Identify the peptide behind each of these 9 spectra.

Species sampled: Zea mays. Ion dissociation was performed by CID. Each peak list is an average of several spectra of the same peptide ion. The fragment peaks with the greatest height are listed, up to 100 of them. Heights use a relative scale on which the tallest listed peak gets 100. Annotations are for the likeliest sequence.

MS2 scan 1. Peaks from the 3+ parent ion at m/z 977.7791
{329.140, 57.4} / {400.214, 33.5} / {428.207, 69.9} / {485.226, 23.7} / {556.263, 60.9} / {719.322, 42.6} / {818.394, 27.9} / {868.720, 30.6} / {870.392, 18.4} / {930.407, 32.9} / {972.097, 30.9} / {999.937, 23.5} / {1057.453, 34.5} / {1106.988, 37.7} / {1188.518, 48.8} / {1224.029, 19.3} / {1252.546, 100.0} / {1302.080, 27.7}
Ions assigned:
870.392 → y15(2+)
999.937 → y17(2+) +C[Carbamidomethyl]V
1057.453 → y18(2+) +D
1106.988 → y19(2+) +V
1188.518 → y20(2+) +Y
1224.029 → y21(2+) +A
1252.546 → y22(2+) +G
1302.080 → y23(2+) +V
930.407 → y25(3+) +GE
329.140 → b4
428.207 → b5 +V
485.226 → b6 +G
556.263 → b7 +A
719.322 → b8 +Y
818.394 → b9 +V
400.214 → a5
972.097 → p-NH3(3+)
Rank 1: AAGEVGAYVDC[Carbamidomethyl]VLTTHHHWDHAGGNEK - fairly high, 90%
PTMs: carbamidomethylation on C11
Order not shown by the fragments: G3-E4, C11-V12, L13-K27

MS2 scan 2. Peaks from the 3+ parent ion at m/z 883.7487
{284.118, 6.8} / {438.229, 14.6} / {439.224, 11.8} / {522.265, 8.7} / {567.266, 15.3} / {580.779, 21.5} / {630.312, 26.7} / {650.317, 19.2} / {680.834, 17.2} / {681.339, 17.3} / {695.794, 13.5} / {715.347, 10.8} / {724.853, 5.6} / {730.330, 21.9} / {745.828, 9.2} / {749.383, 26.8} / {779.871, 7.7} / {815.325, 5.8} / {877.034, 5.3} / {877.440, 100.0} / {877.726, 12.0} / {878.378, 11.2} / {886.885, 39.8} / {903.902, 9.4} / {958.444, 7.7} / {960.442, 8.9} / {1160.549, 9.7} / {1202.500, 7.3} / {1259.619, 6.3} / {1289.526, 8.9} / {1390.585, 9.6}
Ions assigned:
438.229 → y3 +QYK
567.266 → y4 +E
730.330 → y5 +Y
958.444 → y7 +DI
1202.500 → y9 +ED
1289.526 → y10 +S
1390.585 → y11 +T
695.794 → y11(2+)
886.885 → y15(2+)
522.265 → b5
650.317 → b7 +GA
749.383 → b8 +V
877.440 → b9 +Q
439.224 → b9(2+)
1160.549 → b12 +PGE
580.779 → b12(2+)
1259.619 → b13 +V
630.312 → b13(2+)
680.834 → b14(2+) +T
903.902 → b18(2+)
960.442 → b19(2+) +I
878.378 → y15-NH3(2+)
715.347 → b15-H2O(2+)
779.871 → b16-H2O(2+)
877.726 → p-H2O(3+)
284.118 → int(PGE)
681.339 → b14(2+) M+1
Rank 1: DHLGVGAVQPGEVTSEDDIYEQYK - high, 99%
PTMs: none
Order not shown by the fragments: D1-V5, G6-A7, P10-E12, E16-D17, Q22-K24

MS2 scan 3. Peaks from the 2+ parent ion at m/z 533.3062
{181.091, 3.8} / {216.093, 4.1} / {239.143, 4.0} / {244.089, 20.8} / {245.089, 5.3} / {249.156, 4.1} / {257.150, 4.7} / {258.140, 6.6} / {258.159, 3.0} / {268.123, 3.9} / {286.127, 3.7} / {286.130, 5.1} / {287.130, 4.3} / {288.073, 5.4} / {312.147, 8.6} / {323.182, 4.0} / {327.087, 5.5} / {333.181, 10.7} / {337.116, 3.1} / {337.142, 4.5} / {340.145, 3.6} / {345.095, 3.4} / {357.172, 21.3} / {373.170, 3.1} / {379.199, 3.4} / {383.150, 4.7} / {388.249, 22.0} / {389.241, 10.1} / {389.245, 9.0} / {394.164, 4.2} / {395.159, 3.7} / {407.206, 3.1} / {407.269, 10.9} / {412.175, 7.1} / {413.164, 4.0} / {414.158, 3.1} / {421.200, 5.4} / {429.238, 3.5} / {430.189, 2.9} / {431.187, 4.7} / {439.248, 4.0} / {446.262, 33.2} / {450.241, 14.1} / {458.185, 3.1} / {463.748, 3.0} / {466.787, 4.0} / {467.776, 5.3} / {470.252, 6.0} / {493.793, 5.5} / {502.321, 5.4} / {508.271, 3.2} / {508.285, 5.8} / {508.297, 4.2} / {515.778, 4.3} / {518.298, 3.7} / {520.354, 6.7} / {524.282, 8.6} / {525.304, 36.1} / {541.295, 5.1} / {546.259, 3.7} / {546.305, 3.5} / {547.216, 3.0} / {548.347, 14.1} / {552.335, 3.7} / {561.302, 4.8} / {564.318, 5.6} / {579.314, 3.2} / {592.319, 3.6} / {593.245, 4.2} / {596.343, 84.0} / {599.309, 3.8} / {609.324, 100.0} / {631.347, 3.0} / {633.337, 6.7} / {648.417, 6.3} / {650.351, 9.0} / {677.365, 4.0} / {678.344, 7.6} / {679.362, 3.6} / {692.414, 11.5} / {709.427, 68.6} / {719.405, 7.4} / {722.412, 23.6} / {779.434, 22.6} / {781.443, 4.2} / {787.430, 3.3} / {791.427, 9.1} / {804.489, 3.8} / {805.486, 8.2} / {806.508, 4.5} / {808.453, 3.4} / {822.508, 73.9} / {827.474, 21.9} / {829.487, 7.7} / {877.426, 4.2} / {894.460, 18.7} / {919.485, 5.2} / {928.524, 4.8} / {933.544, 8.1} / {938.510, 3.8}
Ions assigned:
388.249 → y3 +LQK
525.304 → y4 +H
596.343 → y5 +A
709.427 → y6 +L
822.508 → y7 +L
244.089 → b2 +DQ
357.172 → b3 +L
470.252 → b4 +L
541.295 → b5 +A
678.344 → b6 +H
791.427 → b7 +L
919.485 → b8 +Q
258.140 → y2-NH3
508.285 → y4-NH3
579.314 → y5-NH3
805.486 → y7-NH3
933.544 → y8-NH3
340.145 → b3-NH3
216.093 → a2
650.351 → a6
379.199 → int(HLQ)
450.241 → int(AHLQ)
245.089 → b2 M+1
Rank 1: DQLLAHLQK - high, 99%
PTMs: none
Order not shown by the fragments: D1-Q2

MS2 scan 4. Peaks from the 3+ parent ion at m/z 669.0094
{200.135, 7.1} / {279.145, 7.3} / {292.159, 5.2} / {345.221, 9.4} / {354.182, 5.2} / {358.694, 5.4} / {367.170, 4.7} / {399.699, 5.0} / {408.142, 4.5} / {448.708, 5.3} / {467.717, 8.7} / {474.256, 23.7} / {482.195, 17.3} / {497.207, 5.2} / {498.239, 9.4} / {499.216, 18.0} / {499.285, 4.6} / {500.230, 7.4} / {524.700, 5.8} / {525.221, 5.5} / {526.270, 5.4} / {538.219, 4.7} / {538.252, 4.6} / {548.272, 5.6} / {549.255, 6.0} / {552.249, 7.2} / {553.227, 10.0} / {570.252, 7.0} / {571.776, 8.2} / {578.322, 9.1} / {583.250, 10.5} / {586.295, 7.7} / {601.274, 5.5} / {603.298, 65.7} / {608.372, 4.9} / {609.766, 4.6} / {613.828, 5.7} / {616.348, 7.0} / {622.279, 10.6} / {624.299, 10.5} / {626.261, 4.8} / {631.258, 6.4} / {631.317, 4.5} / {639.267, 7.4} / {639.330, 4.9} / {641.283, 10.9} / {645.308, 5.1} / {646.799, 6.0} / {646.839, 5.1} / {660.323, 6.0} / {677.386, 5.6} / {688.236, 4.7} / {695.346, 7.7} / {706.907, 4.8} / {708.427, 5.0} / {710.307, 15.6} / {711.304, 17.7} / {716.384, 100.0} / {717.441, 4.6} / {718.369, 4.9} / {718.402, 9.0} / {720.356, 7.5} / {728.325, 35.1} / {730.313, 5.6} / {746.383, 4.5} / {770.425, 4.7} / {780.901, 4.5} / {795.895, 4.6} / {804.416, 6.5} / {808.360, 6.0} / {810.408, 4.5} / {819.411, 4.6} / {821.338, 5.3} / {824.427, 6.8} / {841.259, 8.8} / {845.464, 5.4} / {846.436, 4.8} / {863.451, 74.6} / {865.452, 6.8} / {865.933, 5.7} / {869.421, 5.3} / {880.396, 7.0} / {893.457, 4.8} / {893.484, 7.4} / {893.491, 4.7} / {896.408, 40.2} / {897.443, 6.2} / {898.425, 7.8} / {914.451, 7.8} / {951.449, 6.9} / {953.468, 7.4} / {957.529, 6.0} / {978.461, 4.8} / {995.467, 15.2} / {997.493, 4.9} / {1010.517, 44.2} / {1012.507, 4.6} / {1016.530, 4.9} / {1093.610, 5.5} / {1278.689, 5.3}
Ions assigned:
345.221 → y3 +AVR
474.256 → y4 +E
603.298 → y5 +E
716.384 → y6 +L
358.694 → y6(2+)
863.451 → y7 +F
1010.517 → y8 +F
639.330 → y11(2+) +PAV
718.369 → y13(2+) +AS
846.436 → y16(2+) +NAA
499.216 → b7
570.252 → b8 +A
641.283 → b9 +A
728.325 → b10 +S
896.408 → b12 +PA
995.467 → b13 +V
780.901 → y15-NH3(2+)
865.933 → y17-H2O(2+)
482.195 → b7-NH3
552.249 → b8-H2O
553.227 → b8-NH3
710.307 → b10-H2O
711.304 → b10-NH3
808.360 → b11-NH3
978.461 → b13-NH3
Rank 1: AGGAGNAAASPAVFFLEEAVR - high, 99%
PTMs: none
Order not shown by the fragments: A1-G5, N6-A7, P11-A12, A19-R21

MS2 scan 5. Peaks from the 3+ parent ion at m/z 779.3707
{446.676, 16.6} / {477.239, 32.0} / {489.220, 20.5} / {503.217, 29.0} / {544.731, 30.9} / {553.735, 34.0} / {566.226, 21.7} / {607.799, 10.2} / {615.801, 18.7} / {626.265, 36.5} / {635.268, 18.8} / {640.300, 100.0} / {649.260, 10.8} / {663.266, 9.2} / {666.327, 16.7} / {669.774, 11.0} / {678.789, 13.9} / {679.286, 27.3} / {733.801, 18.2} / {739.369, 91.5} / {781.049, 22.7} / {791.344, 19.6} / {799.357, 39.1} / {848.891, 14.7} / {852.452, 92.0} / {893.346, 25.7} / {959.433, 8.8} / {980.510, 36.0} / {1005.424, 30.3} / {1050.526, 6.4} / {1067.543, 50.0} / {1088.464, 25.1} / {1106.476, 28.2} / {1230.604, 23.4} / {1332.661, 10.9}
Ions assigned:
477.239 → y4
640.300 → y5 +Y
739.369 → y6 +V
852.452 → y7 +L
980.510 → y8 +Q
1067.543 → y9 +S
1230.604 → y10 +Y
615.801 → y10(2+)
666.327 → y11(2+) +T
566.226 → b5
663.266 → b6 +P
446.676 → b8(2+) +DN
1005.424 → b9 +I
503.217 → b9(2+)
1106.476 → b10 +T
553.735 → b10(2+)
635.268 → b11(2+) +Y
678.789 → b12(2+) +S
799.357 → b14(2+) +QL
848.891 → b15(2+) +V
1050.526 → y9-NH3
1088.464 → b10-H2O
544.731 → b10-H2O(2+)
626.265 → b11-H2O(2+)
669.774 → b12-H2O(2+)
733.801 → b13-H2O(2+)
Rank 1: DQGHQPDNITYSQLVYGLC[Carbamidomethyl]K - high, 99%
PTMs: carbamidomethylation on C19
Order not shown by the fragments: D1-Q5, D7-N8, G17-K20

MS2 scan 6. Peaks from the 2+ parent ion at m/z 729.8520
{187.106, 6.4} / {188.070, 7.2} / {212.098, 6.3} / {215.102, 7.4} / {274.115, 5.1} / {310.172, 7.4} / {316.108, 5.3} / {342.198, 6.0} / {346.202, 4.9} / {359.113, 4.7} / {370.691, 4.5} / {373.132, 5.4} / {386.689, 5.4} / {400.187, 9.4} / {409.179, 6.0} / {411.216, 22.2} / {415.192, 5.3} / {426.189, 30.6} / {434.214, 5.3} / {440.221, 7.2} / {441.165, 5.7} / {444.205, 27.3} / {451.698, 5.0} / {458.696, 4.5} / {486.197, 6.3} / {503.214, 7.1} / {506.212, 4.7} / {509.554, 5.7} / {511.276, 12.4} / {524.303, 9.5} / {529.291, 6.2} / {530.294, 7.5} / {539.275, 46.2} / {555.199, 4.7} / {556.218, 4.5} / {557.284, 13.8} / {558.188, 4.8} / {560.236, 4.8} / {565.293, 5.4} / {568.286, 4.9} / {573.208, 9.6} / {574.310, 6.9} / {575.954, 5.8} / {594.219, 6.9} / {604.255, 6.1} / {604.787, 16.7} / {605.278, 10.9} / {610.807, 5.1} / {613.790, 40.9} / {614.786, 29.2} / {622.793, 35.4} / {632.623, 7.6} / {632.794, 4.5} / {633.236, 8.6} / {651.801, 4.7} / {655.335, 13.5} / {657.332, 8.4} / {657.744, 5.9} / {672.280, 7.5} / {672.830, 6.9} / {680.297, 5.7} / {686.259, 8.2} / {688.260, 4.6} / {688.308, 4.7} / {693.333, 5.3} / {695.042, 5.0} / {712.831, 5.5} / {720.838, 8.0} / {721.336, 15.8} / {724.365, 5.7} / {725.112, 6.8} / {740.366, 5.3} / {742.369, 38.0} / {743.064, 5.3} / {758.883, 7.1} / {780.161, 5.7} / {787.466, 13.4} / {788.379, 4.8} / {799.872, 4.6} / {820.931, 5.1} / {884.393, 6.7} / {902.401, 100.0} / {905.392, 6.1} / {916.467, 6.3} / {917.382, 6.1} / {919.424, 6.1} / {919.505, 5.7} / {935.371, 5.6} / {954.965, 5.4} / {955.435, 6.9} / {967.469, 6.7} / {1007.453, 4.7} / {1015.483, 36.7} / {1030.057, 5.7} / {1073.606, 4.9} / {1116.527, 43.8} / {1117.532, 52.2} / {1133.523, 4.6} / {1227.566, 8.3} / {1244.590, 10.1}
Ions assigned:
310.172 → y2 +YK
411.216 → y3 +T
524.303 → y4 +L
655.335 → y5 +M
742.369 → y6 +S
902.401 → y7 +C[Carbamidomethyl]
451.698 → y7(2+)
1015.483 → y8 +L
1116.527 → y9 +T
1244.590 → y10 +Q
622.793 → y10(2+)
215.102 → b2 +DV
444.205 → b4 +QT
557.284 → b5 +L
935.371 → b8 +C[Carbamidomethyl]SM
724.365 → y6-H2O
884.393 → y7-H2O
1227.566 → y10-NH3
613.790 → y10-H2O(2+)
426.189 → b4-H2O
539.275 → b5-H2O
917.382 → b8-H2O
187.106 → a2
529.291 → a5
720.838 → p-H2O(2+)
721.336 → p-NH3(2+)
274.115 → int(LC[Carbamidomethyl])
503.214 → int(QTLC[Carbamidomethyl])
1117.532 → y9 M+1
Rank 1: DVQTLC[Carbamidomethyl]SMLTYK - high, 99%
PTMs: carbamidomethylation on C6
Order not shown by the fragments: D1-V2, Y11-K12

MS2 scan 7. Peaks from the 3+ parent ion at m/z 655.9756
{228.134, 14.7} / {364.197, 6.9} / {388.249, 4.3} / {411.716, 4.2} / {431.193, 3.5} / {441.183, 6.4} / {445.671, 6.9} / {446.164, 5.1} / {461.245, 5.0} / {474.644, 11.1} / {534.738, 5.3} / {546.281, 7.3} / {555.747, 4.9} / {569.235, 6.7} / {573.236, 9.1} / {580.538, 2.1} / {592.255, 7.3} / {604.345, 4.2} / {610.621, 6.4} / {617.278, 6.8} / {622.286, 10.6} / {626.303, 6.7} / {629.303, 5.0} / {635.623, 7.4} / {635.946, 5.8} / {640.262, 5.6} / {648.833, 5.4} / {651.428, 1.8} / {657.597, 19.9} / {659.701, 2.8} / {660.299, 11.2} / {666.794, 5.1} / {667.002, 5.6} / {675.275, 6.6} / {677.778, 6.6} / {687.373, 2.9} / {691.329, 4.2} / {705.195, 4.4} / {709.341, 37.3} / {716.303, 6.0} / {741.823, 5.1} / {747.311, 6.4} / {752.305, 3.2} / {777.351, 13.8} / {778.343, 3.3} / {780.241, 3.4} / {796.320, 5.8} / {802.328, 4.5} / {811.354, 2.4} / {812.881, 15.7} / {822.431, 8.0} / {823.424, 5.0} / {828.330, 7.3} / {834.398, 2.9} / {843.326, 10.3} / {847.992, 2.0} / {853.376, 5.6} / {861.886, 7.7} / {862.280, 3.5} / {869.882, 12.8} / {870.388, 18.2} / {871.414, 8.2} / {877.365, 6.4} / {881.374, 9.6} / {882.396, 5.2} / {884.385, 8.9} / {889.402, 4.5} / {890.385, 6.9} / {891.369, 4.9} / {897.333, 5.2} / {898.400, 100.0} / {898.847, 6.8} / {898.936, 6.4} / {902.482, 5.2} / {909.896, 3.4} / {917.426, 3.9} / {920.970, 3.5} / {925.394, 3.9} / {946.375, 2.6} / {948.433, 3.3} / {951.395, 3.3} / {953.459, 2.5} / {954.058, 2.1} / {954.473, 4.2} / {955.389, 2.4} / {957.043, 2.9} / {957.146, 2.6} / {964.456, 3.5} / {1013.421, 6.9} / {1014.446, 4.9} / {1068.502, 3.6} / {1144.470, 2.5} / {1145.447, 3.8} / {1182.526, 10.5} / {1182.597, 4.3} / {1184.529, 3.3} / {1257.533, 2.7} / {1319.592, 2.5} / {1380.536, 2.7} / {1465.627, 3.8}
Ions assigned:
546.281 → y4
709.341 → y5 +Y
822.431 → y6 +L
411.716 → y6(2+)
953.459 → y7 +M
1068.502 → y8 +D
534.738 → y8(2+)
1182.526 → y9 +N
1319.592 → y10 +H
660.299 → y10(2+)
741.823 → y11(2+) +Y
777.351 → y12(2+) +A
812.881 → y13(2+) +A
869.882 → y14(2+) +N
228.134 → b3 +AVG
898.400 → b9
1013.421 → b10 +D
1144.470 → b11 +M
1257.533 → b12 +L
691.329 → y5-H2O
1465.627 → y11-NH3
889.402 → y15-H2O(2+)
881.374 → b9-NH3
441.183 → b9-NH3(2+)
823.424 → y6 M+1
870.388 → y14(2+) M+1
Rank 1: AVGNAAYHNDMLYEELR - high, 99%
PTMs: none
Order not shown by the fragments: A1-G3, E14-R17

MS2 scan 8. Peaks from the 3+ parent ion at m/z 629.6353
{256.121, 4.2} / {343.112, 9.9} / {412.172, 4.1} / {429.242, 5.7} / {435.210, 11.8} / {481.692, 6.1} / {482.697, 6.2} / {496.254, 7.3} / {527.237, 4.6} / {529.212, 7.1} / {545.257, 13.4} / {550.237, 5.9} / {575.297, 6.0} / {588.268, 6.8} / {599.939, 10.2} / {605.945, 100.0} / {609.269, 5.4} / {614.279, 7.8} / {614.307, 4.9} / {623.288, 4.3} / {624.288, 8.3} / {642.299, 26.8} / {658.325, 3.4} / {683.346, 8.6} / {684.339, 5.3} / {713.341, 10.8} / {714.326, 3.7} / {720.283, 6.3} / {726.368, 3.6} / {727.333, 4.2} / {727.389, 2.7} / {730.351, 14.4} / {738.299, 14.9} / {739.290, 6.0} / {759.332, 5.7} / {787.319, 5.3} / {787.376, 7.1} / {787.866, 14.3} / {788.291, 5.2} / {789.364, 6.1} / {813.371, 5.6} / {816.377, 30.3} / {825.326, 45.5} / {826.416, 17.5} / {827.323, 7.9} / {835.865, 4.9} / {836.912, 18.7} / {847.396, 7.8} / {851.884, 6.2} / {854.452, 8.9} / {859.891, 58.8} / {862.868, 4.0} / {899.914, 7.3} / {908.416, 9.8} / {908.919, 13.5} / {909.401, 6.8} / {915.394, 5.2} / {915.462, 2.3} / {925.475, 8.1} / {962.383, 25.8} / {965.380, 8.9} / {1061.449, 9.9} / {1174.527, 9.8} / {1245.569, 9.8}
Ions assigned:
435.210 → y4
550.237 → y5 +D
738.299 → y7 +GM
825.326 → y8 +S
962.383 → y9 +H
481.692 → y9(2+)
1061.449 → y10 +V
1174.527 → y11 +L
1245.569 → y12 +A
623.288 → y12(2+)
730.351 → y14(2+) +TI
787.866 → y15(2+) +D
816.377 → y16(2+) +G
859.891 → y17(2+) +S
908.416 → y18(2+) +P
605.945 → y18(3+)
256.121 → b3 +APS
529.212 → b6 +GDT
642.299 → b7 +I
713.341 → b8 +A
826.416 → b9 +L
925.475 → b10 +V
575.297 → b12(2+) +HS
720.283 → y7-H2O
614.279 → y12-H2O(2+)
899.914 → y18-NH3(2+)
624.288 → b7-H2O
614.307 → a7
739.290 → y7 M+1
908.919 → y18(2+) M+1
Rank 1: APSGDTIALVHSGMDSSNK - high, 99%
PTMs: none
Order not shown by the fragments: G13-M14, S16-K19

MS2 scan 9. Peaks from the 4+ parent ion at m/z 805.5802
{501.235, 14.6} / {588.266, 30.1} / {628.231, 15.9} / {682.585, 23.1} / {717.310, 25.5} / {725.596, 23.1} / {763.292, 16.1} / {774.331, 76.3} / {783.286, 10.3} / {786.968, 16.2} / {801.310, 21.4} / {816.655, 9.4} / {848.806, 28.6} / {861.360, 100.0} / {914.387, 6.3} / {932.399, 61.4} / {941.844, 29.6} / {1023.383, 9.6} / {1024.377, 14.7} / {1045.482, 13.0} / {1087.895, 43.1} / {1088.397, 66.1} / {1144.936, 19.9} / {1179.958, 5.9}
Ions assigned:
501.235 → y3 +YYR
588.266 → y4 +S
717.310 → y5 +E
774.331 → y6 +G
861.360 → y7 +S
932.399 → y8 +A
1045.482 → y9 +L
783.286 → b13(2+)
848.806 → b14(2+) +M
941.844 → b15(2+) +W
628.231 → b15(3+)
682.585 → b16(3+) +Y
1087.895 → b17(2+) +E
725.596 → b17(3+)
763.292 → b18(3+) +L
1179.958 → b19(2+) +A
786.968 → b19(3+)
914.387 → y8-H2O
801.310 → p-NH3(4+)
1088.397 → b17(2+) M+1
Rank 1: DGDQHNNLHDMQC[Carbamidomethyl]MWYELASGESYYR - fairly high, 90%
PTMs: carbamidomethylation on C13
Order not shown by the fragments: D1-C13, Y24-R26